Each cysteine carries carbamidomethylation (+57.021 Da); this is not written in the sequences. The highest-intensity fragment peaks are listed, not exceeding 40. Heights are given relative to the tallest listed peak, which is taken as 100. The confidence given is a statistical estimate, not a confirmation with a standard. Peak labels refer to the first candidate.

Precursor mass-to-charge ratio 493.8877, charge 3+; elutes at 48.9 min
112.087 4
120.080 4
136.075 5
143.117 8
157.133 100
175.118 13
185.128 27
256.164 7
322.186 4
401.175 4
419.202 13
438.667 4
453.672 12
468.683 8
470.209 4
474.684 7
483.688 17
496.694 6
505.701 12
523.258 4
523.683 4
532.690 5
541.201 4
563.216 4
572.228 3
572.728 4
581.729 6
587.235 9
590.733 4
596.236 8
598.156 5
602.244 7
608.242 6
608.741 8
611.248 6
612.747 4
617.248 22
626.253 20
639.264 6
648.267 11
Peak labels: 175.118: y1, 322.186: y2, 523.258: y4, 563.216: y9^2+, 612.747: y10^2+, 648.267: y11^2+, 470.209: y12^3+, 185.128: b2, 256.164: b3, 419.202: y3-NH3, 639.264: y11-H2O^2+, 157.133: a2, 112.087: imm R-NH3, 120.080: imm F, 136.075: imm Y
Proposed peptide: AIAVDTGYQSNFR with a calcium ion in place of two protons (+37.947 Da); the site is not settled, 90%

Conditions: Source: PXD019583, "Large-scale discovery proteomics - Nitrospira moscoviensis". Species of origin: Nitrospira moscoviensis. Recorded for this sample: run type: fraction series; strain: M-1; genome: NZ_CP011801.1; material: cells; medium: NOB mineral salts medium with nitrite; setting: membrane bioreactor, steady state; extract: soluble protein fraction, high pH reversed-phase fractionated; fraction: high pH fraction 3. Enzymatic digestion was performed using trypsin. The instrument was Q Exactive.